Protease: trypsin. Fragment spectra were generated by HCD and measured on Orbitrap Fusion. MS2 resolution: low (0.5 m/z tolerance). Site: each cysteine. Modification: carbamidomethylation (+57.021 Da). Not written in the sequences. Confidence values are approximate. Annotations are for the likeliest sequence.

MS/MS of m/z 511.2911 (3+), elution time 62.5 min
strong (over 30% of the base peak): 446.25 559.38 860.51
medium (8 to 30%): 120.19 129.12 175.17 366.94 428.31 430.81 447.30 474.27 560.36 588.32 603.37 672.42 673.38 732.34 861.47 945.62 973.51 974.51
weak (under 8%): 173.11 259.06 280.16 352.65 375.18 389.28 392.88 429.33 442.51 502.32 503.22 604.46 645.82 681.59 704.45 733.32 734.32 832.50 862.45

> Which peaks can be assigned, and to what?
446.25  y4+
559.38  y5+
860.51  b7+
447.30  y4+ 13C
861.47  b7+ 13C
560.36  y5+ 13C
672.42  y6+
732.34  b6+
603.37  b5+ or y10++
474.27  b4+
430.81  b7++
973.51  b8+
366.94  b6++
175.17  y1+
120.19  immonium F
428.31  y4-H2O+
733.32  b6+ 13C
389.28  y3+
280.16  y5++

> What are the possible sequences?
1) VRAFEEQLLGTLR, secure

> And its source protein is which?
ATP synthase subunit alpha (atpA, A9W2R3), residues 461 to 473.